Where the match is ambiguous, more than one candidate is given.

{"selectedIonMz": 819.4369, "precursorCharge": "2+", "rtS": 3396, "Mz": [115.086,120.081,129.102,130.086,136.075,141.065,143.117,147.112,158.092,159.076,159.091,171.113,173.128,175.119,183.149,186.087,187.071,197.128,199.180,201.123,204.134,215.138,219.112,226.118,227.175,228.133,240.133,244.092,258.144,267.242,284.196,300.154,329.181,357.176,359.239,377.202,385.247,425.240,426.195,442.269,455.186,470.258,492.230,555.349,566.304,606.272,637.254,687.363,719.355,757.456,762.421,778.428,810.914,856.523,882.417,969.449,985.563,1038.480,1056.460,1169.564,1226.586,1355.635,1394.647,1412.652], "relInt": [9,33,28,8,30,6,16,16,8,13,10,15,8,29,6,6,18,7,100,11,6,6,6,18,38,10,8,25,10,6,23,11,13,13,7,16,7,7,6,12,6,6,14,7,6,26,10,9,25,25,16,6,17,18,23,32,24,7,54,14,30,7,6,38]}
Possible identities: {"QGNGPQAEVGELVAIR": "90%"}
Formula: C69H116N22O24
Calculated monoisotopic mass: 1636.8533 Da
Precursor error: +3.6 ppm
Bond coverage: 6 of 15
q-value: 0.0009
From protein: peptidylprolyl isomerase (PTTT1_LOCUS12301, A0A8J9T1S3)
Location: 9-24
Organism: Phaeodactylum tricornutum
Residues the ladder does not order: Q1-G2, N3-A7, G10-V13, A14-I15
Assigned peaks: {"175.12": "y1", "359.24": "y3", "757.46": "y7", "856.52": "y8", "985.56": "y9", "186.09": "b2", "158.09": "a2", "810.91": "p-NH3(2+)"}

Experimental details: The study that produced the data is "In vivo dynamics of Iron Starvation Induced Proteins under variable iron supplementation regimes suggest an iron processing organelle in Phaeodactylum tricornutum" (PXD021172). Taxon: Phaeodactylum tricornutum. Proteins were cut into peptides with trypsin. Acquisition was done on Q Exactive Plus.